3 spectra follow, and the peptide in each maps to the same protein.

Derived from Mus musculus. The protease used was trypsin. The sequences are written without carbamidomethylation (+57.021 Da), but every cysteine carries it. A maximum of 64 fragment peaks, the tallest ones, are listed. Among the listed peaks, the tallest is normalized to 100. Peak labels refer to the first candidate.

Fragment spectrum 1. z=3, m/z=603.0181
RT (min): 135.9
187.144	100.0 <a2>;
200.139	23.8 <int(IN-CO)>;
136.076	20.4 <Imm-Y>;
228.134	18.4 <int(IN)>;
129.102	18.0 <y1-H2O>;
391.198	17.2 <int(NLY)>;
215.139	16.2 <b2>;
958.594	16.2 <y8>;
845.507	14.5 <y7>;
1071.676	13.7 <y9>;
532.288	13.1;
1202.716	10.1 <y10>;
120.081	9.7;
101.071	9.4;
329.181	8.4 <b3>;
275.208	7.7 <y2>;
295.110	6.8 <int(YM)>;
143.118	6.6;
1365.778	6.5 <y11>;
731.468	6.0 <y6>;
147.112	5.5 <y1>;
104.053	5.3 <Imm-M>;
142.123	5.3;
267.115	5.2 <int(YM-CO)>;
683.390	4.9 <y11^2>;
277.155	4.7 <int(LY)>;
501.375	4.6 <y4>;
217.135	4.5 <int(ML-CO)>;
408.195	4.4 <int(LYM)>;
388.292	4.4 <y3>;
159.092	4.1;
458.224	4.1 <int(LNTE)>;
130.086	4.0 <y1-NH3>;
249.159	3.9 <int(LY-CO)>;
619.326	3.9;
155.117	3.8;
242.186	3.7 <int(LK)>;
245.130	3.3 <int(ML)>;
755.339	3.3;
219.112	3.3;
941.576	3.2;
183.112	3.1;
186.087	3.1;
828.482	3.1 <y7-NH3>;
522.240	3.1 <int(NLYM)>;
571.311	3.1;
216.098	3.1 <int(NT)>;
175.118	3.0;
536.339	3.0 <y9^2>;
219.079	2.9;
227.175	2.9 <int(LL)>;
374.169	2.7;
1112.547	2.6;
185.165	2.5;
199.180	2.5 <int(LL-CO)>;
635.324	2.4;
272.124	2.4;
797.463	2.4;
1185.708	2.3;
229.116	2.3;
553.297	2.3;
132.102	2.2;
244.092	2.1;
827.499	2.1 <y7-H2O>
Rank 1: TINLYMLLNTEILKK
P(correct): 99%

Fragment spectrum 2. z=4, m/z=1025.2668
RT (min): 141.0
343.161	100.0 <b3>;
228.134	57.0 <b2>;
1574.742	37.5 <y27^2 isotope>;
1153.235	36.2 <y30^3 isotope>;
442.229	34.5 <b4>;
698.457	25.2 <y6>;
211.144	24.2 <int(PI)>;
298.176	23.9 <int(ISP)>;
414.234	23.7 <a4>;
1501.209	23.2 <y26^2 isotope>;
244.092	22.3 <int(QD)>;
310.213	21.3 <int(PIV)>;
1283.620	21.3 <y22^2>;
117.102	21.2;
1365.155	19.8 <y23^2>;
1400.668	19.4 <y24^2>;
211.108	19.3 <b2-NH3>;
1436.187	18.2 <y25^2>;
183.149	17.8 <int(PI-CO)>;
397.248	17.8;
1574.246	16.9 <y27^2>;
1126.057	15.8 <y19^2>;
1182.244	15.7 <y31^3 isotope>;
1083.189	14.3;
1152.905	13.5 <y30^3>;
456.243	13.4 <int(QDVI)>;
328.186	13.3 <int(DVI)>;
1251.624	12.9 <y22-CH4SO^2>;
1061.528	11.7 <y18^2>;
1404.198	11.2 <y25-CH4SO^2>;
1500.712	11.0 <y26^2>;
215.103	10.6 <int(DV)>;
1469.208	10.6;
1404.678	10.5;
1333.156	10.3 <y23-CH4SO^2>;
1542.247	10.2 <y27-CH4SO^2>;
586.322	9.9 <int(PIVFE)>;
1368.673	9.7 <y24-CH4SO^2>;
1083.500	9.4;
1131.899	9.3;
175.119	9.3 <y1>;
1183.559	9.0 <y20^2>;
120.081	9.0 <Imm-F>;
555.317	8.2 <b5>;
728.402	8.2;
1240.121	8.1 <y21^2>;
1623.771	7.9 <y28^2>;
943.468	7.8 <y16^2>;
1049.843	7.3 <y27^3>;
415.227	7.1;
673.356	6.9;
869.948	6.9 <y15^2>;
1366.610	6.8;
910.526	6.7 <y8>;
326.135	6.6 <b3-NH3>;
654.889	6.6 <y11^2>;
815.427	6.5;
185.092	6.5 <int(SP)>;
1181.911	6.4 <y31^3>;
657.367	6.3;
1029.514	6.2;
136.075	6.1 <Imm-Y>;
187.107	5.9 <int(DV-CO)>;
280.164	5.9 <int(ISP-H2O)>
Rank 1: VQDVISPIVFEAAYSLDEHVM(ox)GEEDRELPDLTPVLR
P(correct): 99%

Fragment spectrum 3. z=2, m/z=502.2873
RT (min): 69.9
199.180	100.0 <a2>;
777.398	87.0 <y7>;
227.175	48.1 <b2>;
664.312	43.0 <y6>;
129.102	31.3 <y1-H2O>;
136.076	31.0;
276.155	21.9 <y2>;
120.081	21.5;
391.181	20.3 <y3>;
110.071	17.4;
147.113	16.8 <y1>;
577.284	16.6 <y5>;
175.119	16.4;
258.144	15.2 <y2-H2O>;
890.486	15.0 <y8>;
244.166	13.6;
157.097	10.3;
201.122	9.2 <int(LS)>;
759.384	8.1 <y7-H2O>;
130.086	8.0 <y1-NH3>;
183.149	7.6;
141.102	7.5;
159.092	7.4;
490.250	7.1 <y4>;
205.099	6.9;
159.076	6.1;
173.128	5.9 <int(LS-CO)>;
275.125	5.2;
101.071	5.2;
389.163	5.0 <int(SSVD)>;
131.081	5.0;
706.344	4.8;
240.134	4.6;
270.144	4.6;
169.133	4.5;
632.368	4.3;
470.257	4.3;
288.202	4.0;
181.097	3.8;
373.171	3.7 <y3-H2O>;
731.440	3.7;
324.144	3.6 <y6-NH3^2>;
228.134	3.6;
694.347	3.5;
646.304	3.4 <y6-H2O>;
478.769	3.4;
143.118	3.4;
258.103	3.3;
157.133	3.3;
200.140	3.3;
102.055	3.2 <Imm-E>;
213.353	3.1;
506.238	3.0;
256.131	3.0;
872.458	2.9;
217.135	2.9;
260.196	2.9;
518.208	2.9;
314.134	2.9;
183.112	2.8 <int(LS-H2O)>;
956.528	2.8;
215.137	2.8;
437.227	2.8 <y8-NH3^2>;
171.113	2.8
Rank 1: LLLSSVDEK
P(correct): 99%

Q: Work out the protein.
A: Integrin alpha-9 (Itga9, B8JK39).

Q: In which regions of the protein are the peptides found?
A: VQDVISPIVFEAAYSLDEHVMGEEDRELPDLTPVLR (567-602), LLLSSVDEK (636-644), TINLYMLLNTEILKK (916-930).

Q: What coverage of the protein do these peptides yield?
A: 60 of its 1036 residues (6%).